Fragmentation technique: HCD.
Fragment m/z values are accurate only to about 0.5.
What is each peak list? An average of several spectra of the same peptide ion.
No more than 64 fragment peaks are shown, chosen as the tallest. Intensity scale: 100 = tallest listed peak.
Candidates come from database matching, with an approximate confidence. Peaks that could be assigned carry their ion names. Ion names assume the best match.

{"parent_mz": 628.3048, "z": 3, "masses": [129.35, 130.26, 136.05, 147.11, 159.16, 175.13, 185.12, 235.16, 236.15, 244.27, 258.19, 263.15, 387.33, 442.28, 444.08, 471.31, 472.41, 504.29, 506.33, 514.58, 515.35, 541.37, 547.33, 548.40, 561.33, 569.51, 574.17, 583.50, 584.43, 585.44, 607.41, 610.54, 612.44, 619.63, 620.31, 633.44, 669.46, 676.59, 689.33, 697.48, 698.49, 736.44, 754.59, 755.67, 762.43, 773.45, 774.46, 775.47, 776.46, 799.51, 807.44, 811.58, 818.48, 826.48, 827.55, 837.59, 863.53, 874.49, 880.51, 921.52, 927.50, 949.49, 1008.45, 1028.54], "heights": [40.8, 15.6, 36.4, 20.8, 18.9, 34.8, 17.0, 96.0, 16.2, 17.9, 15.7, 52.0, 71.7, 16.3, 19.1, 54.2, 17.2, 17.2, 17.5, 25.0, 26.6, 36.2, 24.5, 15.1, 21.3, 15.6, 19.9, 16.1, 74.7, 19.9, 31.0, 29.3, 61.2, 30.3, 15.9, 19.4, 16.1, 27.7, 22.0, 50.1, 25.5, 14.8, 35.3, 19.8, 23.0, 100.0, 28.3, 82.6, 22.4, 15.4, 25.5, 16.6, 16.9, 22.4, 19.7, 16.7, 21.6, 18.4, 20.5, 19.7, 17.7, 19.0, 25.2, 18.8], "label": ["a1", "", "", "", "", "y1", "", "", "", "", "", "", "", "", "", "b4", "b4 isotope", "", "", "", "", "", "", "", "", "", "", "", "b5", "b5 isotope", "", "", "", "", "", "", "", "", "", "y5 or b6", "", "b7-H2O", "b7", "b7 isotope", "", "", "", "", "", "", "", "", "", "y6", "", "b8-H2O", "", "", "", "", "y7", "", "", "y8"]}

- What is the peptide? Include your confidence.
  {"RANEIIGTTTEEM(ox)VM(ox)R": 0.99}

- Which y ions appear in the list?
  y1, y6, y7 and y8.

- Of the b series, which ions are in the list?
  b4, b5 and b7.